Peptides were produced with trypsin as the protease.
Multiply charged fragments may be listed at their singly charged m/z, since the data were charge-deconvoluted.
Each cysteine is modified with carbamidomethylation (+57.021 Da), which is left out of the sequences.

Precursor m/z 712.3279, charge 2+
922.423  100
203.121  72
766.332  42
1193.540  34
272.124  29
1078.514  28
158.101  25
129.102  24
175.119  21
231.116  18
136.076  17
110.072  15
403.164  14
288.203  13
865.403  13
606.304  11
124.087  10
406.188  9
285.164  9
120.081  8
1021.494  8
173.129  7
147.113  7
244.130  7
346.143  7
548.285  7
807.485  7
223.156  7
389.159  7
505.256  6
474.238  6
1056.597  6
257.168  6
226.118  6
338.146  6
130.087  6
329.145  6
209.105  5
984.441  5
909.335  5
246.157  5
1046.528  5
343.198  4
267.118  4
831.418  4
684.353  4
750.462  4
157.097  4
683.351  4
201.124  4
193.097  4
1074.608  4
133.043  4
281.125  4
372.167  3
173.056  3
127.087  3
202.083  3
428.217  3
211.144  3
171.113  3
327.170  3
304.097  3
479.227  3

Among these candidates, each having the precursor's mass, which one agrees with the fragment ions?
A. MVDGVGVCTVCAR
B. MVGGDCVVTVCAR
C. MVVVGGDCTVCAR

Final answer: A, MVDGVGVCTVCAR.

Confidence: secure
Peak identities: int(GV-CO) = 129.102, imm. C(cam) = 133.043, int(GV) = 157.097, int(DG) = 173.056, int(TV-CO) = 173.129, y(1) = 175.119, int(TV) = 201.124, a(2) = 203.121, b(2) = 231.116, y(2) = 246.157, int(VDG) = 272.124, int(DGVG) = 329.145, b(3) = 346.143, y(3)-NH3 = 389.159, b(4) = 403.164, y(3) = 406.188, y(4) = 505.256, y(5) = 606.304, y(6) = 766.332, y(7) = 865.403, y(8) = 922.423, y(9) = 1021.494, y(10) = 1078.514, y(11) = 1193.540